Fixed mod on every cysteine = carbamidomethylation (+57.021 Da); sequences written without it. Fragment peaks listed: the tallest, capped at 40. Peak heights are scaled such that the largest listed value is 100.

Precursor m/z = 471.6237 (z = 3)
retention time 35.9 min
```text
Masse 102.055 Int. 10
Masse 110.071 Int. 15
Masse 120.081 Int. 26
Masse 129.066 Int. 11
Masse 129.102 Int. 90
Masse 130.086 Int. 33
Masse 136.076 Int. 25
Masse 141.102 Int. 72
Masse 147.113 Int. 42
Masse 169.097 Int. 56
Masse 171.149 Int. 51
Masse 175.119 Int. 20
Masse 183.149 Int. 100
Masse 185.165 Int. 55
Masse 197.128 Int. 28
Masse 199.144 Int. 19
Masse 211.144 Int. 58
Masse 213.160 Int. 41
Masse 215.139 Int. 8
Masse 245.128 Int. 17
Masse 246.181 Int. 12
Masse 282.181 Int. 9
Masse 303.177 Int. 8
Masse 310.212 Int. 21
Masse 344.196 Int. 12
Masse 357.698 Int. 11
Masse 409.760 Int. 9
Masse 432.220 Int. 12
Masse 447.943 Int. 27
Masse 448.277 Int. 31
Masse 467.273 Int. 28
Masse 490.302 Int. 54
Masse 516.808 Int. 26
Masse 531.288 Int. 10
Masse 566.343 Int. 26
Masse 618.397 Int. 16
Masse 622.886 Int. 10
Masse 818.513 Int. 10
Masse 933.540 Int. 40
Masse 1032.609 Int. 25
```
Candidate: APIVVN(deam)SIKPFVK, probability 0.99
PTMs: deamidation on N6
Molecular formula: C68H113N15O17
Precursor error: +3.8 ppm
Share of listed intensity explained: 89%
Taxon: Acetivibrio thermocellus
Order not shown by the fragments: S7-I8
Fragment assignments:
120.08 immonium F
129.10 y1-H2O
130.09 y1-NH3
141.10 a2
147.11 y1
169.10 b2
171.15 int. VV-CO
183.15 int. PI-CO
185.17 int. IV-CO
197.13 y3++
199.14 int. VV
211.14 int. PI
213.16 int. IV
245.13 int. PF
246.18 y2
282.18 b3
310.21 int. PIV
344.20 int. PFV
409.76 y7++
447.94 y12+++
448.28 y12+++ isotope
467.27 y8++
490.30 y4
516.81 y9++
566.34 y10++
618.40 y5
622.89 y11++
818.51 y7
933.54 y8
1032.61 y9

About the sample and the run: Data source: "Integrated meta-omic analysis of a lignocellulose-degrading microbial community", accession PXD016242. Experimental condition: organism: SEM1b microbial consortium (Ruminiclostridium thermocellum, Coprothermobacter proteolyticus, Methanothermobacter thermautotrophicus and others); material: cells from culture; medium: spruce cellulose medium; time: 23 h. enzyme=trypsin. Spectra from Q Exactive, fragmentation method HCD.